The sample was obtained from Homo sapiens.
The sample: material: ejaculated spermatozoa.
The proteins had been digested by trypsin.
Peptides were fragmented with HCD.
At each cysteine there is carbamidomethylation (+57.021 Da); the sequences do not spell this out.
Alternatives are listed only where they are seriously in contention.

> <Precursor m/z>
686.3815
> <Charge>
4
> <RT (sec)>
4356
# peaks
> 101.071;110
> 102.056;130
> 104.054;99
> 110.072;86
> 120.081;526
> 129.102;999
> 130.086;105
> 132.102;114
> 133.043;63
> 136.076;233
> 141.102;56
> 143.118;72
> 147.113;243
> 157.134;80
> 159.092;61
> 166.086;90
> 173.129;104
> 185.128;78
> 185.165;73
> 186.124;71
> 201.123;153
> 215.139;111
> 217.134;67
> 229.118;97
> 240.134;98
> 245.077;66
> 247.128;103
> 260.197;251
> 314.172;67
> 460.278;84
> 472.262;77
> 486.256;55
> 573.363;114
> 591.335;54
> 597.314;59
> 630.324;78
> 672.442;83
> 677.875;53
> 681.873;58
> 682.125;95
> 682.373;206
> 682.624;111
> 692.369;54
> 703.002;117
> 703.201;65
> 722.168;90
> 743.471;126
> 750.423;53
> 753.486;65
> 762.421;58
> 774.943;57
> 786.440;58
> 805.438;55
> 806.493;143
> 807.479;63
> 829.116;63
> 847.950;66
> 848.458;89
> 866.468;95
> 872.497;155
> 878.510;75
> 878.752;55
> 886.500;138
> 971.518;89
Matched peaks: y_1 +K at 147.113 | y_2 +L at 260.197 | y_4 +AE at 460.278 | y_5 +I at 573.363 | y_6 +V at 672.442 | y_7 +A at 743.471 | y_8 +E at 872.497 | y_15^2 at 806.493 | y_16^2 +C at 886.500 | y_16^3 at 591.335 | y_22^3 at 829.116 | b_8 at 971.518 | b_8^2 at 486.256 | y_1-H2O at 129.102 | y_1-NH3 at 130.086 | b_2-H2O at 240.134 | b_5-NH3 at 597.314 | prec-H2O^4 at 681.873 | prec-NH3^4 at 682.125 | internal LEA at 314.172 | immonium E at 102.056 | immonium C(cam) at 133.043 | prec-NH3^4+i at 682.373 | prec-NH3^4+2i at 682.624
Leading candidate: KEEKVDELCGALKEKLEAVIAELK
Confidence: 0.90
Modified residues: only the fixed ones; Elemental formula: C120H208N30O40S; Theoretical neutral mass: 2741.4885 Da; Precursor mass error: +3.1 ppm; Share of listed intensity explained: 49%; Source protein: Thioredoxin domain-containing protein 2 (TXNDC2, Q86VQ3); Measured neutral mass: 2741.497 Da